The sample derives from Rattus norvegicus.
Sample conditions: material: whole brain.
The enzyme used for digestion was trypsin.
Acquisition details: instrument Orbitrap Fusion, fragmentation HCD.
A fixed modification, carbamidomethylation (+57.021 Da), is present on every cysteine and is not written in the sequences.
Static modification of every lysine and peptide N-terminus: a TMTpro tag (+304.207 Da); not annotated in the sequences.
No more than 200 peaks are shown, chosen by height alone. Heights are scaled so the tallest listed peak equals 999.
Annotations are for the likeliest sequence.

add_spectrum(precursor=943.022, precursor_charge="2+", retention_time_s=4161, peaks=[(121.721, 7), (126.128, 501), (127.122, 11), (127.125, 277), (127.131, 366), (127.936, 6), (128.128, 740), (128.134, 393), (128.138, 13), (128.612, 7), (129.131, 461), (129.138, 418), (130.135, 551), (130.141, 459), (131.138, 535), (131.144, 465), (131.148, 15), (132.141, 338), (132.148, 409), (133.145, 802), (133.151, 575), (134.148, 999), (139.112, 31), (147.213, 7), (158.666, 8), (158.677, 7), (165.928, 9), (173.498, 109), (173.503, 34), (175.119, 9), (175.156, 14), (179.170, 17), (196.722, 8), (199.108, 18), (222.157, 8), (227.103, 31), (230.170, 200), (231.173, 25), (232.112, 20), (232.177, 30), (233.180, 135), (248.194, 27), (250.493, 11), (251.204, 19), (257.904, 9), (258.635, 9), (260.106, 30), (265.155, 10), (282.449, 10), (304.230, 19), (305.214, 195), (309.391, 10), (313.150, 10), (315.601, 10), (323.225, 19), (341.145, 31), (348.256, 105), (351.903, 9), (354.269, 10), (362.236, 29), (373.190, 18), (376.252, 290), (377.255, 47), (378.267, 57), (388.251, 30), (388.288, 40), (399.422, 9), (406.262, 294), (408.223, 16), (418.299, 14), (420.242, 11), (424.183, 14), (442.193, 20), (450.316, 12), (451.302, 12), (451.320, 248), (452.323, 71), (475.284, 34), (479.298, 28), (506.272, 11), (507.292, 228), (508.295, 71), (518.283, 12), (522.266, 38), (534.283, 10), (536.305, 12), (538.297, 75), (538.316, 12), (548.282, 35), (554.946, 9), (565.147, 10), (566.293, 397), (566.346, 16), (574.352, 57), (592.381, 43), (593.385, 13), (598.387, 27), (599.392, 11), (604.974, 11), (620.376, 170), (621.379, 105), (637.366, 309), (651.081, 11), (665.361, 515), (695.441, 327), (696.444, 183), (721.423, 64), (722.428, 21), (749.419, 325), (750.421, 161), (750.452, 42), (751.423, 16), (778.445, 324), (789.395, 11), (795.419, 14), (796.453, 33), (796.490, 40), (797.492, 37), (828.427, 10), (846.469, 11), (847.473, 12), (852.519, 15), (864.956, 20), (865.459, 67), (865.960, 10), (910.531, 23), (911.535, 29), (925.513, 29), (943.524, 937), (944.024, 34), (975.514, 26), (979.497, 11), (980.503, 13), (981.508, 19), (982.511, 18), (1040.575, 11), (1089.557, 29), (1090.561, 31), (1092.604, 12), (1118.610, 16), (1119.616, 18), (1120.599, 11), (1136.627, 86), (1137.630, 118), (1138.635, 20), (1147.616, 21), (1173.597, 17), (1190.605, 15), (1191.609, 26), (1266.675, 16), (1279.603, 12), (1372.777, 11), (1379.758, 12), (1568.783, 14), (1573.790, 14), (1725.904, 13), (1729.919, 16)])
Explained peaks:
126.128: reporter ion
127.122: reporter ion
127.125: reporter ion
127.131: reporter ion
128.128: reporter ion
128.134: reporter ion
128.138: reporter ion
129.131: reporter ion
129.138: reporter ion
130.135: reporter ion
130.141: reporter ion
131.138: reporter ion
131.144: reporter ion
131.148: reporter ion
132.141: reporter ion
132.148: reporter ion
133.145: reporter ion
133.151: reporter ion
134.148: reporter ion
305.214: cleaved tag
313.150: int. NTP
341.145: int. PEN
348.256: a_1
376.252: b_1
377.255: b_1 13C
442.193: int. PENT
451.320: y_1
452.323: y_1 13C
479.298: a_2
507.292: b_2
508.295: b_2 13C
592.381: a_3
593.385: a_3 13C
598.387: y_2
599.392: y_2 13C
620.376: b_3
621.379: b_3 13C
695.441: y_3
696.444: y_3 13C
721.423: a_4
722.428: a_4 13C
749.419: b_4
750.421: b_4 13C
751.423: b_4 13C2
796.490: y_4
797.492: y_4 13C
846.469: b_5
847.473: b_5 13C
910.531: y_5
975.514: b_6
1089.557: b_7
1090.561: b_7 13C
1118.610: y_7-H2O
1119.616: y_7-H2O 13C
1136.627: y_7
1137.630: y_7 13C
1138.635: y_7 13C2
1190.605: b_8
ID: AMLEPENTPFK
Match probability: 0.99
Chemical formula: C73[13C]14H139N15[15N]4O24S
Calculated monoisotopic mass: 1884.0312 Da
Backbone bonds with an ion: 10 of 10
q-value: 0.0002
Protein: Dmx-like 2 (Dmxl2, F1M3W5)
Location: 2591-2601
Species: Rattus norvegicus
Stretches of unproven order: none